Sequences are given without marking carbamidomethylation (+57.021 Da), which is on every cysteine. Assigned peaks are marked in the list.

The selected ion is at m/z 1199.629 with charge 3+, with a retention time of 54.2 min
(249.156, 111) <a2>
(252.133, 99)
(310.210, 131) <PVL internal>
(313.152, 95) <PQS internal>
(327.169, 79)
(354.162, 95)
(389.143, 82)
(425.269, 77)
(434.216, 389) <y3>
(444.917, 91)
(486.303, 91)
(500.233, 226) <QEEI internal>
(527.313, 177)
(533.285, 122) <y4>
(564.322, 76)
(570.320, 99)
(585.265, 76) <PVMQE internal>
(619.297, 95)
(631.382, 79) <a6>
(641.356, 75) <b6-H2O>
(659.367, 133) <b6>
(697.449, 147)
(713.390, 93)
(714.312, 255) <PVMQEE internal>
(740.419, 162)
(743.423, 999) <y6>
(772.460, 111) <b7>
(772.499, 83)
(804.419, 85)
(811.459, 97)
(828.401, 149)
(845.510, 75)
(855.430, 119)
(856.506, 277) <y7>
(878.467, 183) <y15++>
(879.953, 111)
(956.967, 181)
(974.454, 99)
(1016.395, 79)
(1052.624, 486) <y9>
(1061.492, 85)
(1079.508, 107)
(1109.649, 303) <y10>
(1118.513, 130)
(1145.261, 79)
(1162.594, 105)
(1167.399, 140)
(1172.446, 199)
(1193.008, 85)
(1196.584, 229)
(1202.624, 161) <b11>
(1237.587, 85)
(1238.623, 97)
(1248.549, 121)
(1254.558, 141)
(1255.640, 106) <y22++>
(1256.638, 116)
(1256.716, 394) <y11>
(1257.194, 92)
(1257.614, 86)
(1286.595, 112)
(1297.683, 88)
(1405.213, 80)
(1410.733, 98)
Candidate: YIAPTILTDVDPQSPVMQEEIFGPVLPIVCVR (90%)
Calculated monoisotopic mass: 3595.8670 Da
Matched intensity: 49%
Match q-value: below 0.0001
Species: Homo sapiens
Observed mass: 3595.865 Da
Order not fixed by the main ion series: Y1-I6, T8-V10, P12-M17, Q18-I21, P24-V25, P27-I28, C30-R32

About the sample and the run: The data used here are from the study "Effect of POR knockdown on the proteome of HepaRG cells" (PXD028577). Sampled organism(s): Homo sapiens. Experimental condition: strain: HepaRG; material: differentiated HepaRG cells. Protease: trypsin. The instrument was 6550 iFunnel Q-TOF LC/MS.